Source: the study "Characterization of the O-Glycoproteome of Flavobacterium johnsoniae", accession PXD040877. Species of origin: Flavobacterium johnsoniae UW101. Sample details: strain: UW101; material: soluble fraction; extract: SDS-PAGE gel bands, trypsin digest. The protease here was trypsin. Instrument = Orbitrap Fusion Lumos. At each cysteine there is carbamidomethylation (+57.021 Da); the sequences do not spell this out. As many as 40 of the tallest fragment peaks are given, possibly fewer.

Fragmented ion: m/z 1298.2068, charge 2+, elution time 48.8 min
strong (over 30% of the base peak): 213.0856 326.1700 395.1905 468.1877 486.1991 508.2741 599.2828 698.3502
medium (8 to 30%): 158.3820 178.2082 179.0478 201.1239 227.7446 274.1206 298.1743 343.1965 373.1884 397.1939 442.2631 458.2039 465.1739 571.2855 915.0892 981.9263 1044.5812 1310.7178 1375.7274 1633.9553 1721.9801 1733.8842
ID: [Delta:H(2)C(2)]-EGICLVISPLIALM[Oxidation]KDQVANLQK, tentative, 40%; none of these, tentative, 60%
Fragment matches:
b2 213.0856
b3 326.1700
b4 486.1991
b5 599.2828
b6 698.3502
y15-CH4SO 1633.9553
b4-H2O 468.1877
a3 298.1743
a4 458.2039
a5 571.2855
int(IS) 201.1239
int(IC) 274.1206
int(CLV) 373.1884